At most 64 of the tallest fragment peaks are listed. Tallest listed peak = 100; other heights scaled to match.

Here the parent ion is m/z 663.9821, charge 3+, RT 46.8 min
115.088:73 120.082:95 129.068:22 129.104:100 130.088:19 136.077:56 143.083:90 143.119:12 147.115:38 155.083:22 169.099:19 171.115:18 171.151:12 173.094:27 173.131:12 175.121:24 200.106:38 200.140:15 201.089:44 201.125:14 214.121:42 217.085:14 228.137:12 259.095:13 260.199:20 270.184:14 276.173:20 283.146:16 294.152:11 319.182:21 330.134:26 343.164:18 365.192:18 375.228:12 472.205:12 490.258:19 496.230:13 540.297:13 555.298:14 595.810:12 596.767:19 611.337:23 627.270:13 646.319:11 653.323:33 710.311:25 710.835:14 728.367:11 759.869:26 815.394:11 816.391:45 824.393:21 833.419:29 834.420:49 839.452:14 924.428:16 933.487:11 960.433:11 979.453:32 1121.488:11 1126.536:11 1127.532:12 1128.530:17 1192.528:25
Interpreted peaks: y1 (147.115), y2 (294.152), y3 (365.192), y4 (496.230), y5 (627.270), y9 (1121.488), y10 (1192.528), y10²⁺ (596.767), y13²⁺ (759.869), y14²⁺ (824.393), y16²⁺ (924.428), b2 (143.083), b3 (214.121), b4 (343.164), b5 (472.205), y1-H2O (129.104), y1-NH3 (130.088), y10-CH4SO (1128.530), y14-H2O²⁺ (815.394), a2 (115.088), AEE internal (330.134)
What it could be:
1. AAAEEVNIAEDHIMMAM(+15.99)K [0.98]
Calculated mass: 1988.9006 Da
Matched intensity: 39%
Cleavages seen: 11 of 17
Source protein: Ribonuclease J (KII88_04540, A0AB35FZ34)
Protein positions: 401-418
Taxon: Leuconostoc gelidum
Measured neutral mass: 1988.924 Da

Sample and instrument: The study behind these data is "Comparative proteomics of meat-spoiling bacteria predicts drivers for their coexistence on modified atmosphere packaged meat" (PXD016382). The sample: material: bacterial cells; medium: meat simulation medium; time: exponential growth phase. The proteins underwent trypsin digestion. The instrument was Q Exactive HF-X, and the fragmentation method was HCD.